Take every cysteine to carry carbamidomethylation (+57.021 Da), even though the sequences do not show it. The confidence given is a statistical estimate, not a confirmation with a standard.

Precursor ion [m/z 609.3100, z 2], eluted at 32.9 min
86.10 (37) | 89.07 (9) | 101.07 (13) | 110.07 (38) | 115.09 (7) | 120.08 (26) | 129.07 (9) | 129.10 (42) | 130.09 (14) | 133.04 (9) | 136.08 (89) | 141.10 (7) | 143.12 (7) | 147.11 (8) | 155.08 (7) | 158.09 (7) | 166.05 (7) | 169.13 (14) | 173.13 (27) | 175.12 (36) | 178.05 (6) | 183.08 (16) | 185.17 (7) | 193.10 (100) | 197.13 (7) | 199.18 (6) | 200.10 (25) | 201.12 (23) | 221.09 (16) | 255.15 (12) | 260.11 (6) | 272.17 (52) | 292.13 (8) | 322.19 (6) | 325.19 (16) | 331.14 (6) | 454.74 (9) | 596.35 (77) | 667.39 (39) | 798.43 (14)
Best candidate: GYAQMAPVQPR
Confidence: 99%
Monoisotopic mass: 1216.6023 Da
Taxon: Homo sapiens
What each peak is:
86.10 (37) <none> | 89.07 (9) <none> | 101.07 (13) <imm. Q> | 110.07 (38) <none> | 115.09 (7) <none> | 120.08 (26) <none> | 129.07 (9) <none> | 129.10 (42) <none> | 130.09 (14) <none> | 133.04 (9) <none> | 136.08 (89) <imm. Y> | 141.10 (7) <none> | 143.12 (7) <none> | 147.11 (8) <none> | 155.08 (7) <none> | 158.09 (7) <y1-NH3> | 166.05 (7) <none> | 169.13 (14) <int(PV-CO)> | 173.13 (27) <none> | 175.12 (36) <y1> | 178.05 (6) <none> | 183.08 (16) <none> | 185.17 (7) <none> | 193.10 (100) <a2> | 197.13 (7) <int(PV)> | 199.18 (6) <none> | 200.10 (25) <int(AQ)> | 201.12 (23) <none> | 221.09 (16) <b2> | 255.15 (12) <y2-NH3> | 260.11 (6) <int(QM)> | 272.17 (52) <y2> | 292.13 (8) <b3> | 322.19 (6) <none> | 325.19 (16) <int(PVQ)> | 331.14 (6) <int(AQM)> | 454.74 (9) <none> | 596.35 (77) <y5> | 667.39 (39) <y6> | 798.43 (14) <y7>

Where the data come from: The specimen is from Homo sapiens. Experimental condition: strain: MDA-MB-231; material: conditioned medium (secretome); health: breast cancer; time: 48 h conditioning. Enzyme used for proteolysis: trypsin. Data were collected on Q Exactive HF.